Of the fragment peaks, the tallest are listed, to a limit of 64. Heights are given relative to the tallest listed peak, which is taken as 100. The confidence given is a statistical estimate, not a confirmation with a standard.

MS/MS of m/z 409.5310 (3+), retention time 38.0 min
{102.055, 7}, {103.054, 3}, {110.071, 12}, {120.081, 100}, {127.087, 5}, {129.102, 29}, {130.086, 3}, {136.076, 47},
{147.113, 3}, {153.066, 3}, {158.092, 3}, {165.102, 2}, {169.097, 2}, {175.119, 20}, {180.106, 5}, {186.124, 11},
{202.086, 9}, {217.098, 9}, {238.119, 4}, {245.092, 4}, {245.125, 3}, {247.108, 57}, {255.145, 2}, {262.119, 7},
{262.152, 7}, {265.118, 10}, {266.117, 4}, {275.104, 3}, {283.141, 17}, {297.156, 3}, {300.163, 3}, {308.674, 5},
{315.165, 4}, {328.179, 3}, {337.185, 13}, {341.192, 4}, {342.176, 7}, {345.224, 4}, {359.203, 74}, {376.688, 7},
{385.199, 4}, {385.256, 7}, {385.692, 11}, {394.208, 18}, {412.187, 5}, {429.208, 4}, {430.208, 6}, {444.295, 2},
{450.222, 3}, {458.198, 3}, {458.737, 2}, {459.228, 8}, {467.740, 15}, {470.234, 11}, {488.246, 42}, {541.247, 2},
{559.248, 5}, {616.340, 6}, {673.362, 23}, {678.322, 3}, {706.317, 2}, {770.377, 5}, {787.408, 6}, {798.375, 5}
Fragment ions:
y(1): 175.119
y(2): 262.152
y(3): 359.203
y(3)(2+): 180.106
y(4): 488.246
y(5): 616.340
y(5)(2+): 308.674
y(6): 673.362
y(6)(2+): 337.185
y(7): 787.408
y(7)(2+): 394.208
y(8)(2+): 467.740
y(1)-NH3: 158.092
y(2)-NH3: 245.125
y(3)-H2O: 341.192
y(3)-NH3: 342.176
y(4)-H2O: 470.234
y(5)-NH3(2+): 300.163
y(6)-H2O(2+): 328.179
y(7)-NH3: 770.377
y(7)-H2O(2+): 385.199
y(7)-NH3(2+): 385.692
y(8)-H2O(2+): 458.737
y(8)-NH3(2+): 459.228
b(2)-H2O: 275.104
a(1): 102.055
a(2): 265.118
a(3): 412.187
internal-GK: 186.124
internal-FN: 262.119
internal-GKE-H2O: 297.156
internal-GKE: 315.165
internal-NGKE: 429.208
imm F: 120.081
imm Y: 136.076
Proposed sequence: EYFNGKEPSR [confident]
Monoisotopic mass: 1225.5728 Da; Explained intensity: 69%; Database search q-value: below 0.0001; Source protein: Uncharacterized protein (DPMN_156142, A0A9D4FP92); Position in protein: 437-446; Observed mass: 1225.571 Da; Residues the ladder does not order: E1-Y2

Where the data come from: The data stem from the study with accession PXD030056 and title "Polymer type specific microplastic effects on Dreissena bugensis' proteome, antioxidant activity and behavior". The specimen is from Dreissena rostriformis bugensis. Sample conditions: material: digestive gland. The protein sample was treated with trypsin for digestion. MS instrument: Q Exactive HF-X.